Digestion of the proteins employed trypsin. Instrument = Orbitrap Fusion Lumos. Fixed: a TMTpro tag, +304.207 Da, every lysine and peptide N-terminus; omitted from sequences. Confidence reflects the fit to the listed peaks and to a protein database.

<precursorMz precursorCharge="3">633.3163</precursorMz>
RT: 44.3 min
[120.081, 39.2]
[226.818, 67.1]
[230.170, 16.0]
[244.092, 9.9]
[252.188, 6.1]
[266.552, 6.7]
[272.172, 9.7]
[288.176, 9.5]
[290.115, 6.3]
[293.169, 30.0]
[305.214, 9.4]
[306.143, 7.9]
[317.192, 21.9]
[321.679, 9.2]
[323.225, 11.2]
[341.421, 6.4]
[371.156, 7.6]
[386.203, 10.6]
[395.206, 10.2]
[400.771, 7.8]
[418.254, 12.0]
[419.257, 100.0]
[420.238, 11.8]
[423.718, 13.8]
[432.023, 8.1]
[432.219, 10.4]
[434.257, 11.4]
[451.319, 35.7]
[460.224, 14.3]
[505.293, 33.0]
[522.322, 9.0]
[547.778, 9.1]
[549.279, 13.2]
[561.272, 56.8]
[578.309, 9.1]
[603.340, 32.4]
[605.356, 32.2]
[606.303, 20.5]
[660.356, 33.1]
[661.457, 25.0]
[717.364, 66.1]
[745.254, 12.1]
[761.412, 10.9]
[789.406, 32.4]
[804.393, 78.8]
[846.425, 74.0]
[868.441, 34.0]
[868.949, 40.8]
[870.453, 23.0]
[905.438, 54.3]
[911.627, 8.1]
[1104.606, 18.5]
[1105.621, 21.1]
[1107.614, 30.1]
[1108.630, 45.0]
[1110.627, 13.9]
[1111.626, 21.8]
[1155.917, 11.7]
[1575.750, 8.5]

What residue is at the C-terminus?
It is arginine (R).

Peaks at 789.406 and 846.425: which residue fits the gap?
Between the peaks lies a gap of 57.019, matching glycine (G), for which the residue mass is 57.021.

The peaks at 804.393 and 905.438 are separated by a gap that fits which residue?
A difference of 101.045 is observed; it matches threonine (T), residue mass 101.048.

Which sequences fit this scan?
NPSGEGFTSGVTNNGR
Estimated confidence: almost certain
Not ruled out: nothing close

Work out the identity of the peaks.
{"460.22": "y4+", "561.27": "y5+", "717.36": "y7+", "804.39": "y8+", "905.44": "y9+", "419.26": "b1+", "603.34": "b3+", "660.36": "b4+", "789.41": "b5+", "846.43": "b6+", "761.41": "a5+", "244.09": "int. GEG", "306.14": "int. GFT", "371.16": "int. PSGE", "120.08": "immonium F", "305.21": "tag ion"}